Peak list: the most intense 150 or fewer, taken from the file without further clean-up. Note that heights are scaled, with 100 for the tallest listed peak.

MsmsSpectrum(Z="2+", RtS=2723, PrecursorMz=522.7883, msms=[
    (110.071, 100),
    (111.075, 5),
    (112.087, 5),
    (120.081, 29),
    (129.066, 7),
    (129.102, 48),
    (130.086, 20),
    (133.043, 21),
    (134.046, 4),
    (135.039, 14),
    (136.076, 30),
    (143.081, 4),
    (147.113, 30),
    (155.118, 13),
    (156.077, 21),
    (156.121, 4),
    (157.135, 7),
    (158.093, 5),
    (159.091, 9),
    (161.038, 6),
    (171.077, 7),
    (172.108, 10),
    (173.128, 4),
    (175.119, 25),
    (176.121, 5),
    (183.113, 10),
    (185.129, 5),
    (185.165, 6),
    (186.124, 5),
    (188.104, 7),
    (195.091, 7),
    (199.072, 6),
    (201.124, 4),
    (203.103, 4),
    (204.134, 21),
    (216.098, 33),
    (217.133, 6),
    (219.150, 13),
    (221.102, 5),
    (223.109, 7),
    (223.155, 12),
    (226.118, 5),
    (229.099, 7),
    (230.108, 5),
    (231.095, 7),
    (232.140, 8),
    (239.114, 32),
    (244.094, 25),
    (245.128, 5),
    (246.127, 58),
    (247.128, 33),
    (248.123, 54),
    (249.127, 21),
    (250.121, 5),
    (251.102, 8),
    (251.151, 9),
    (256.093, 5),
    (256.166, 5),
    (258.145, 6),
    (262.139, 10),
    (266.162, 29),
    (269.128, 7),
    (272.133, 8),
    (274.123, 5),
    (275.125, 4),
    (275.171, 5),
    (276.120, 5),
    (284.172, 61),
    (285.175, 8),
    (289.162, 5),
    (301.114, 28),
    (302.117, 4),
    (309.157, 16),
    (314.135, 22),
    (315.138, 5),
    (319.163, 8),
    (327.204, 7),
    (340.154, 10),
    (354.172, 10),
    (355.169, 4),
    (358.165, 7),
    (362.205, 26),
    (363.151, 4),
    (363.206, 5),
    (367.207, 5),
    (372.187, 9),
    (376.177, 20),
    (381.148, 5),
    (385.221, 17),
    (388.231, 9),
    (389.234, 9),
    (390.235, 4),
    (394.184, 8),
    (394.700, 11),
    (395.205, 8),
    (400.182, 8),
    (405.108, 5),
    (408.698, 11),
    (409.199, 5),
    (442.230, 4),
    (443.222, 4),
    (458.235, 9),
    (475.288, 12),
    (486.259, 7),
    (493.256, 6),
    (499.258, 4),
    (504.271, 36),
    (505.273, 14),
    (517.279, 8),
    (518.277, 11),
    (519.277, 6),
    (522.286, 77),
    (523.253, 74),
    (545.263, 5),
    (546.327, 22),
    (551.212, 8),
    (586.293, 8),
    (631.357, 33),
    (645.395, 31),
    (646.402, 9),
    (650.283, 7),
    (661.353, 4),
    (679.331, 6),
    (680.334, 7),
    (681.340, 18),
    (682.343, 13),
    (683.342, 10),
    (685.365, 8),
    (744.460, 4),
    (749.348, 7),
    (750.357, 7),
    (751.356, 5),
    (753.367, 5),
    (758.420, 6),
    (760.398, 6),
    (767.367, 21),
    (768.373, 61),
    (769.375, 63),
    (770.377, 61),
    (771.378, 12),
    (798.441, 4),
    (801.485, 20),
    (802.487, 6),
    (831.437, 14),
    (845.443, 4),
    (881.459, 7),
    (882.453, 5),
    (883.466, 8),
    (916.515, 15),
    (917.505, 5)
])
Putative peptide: [Carbamidomethyl]-ADGVVAISQK (strong)
Modifications: carbamidomethylation on the N-terminus; Calculated mass: 1043.5611 Da; Mass error: +0.9 ppm; Share of listed intensity explained: 18%; Residues the ladder does not order: none
Peak labels: b(1) = 129.066 | y(1)-H2O = 129.102 | y(1)-NH3 = 130.086 | y(1) = 147.113 | a(2) = 216.098 | b(2) = 244.094 | y(2)-NH3 = 258.145 | y(2) = 275.171 | b(3) = 301.114 | b(3) M+1 = 302.117 | y(3) = 362.205 | y(3) M+1 = 363.206 | a(4) = 372.187 | b(4) = 400.182 | y(4) = 475.288 | b(5) = 499.258 | y(5) = 546.327 | y(6) = 645.395 | y(6) M+1 = 646.402 | y(7) = 744.460 | y(8) = 801.485 | y(8) M+1 = 802.487 | y(9) = 916.515

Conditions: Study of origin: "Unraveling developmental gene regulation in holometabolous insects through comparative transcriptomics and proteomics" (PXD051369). In terms of species, the sample is from Bombyx mori. Experimental condition: material: whole animal; time: egg, freshly laid (white); stage: egg. Protein digestion was performed with trypsin. Mass spectrometer: Orbitrap Exploris 480. Fragmentation method: HCD.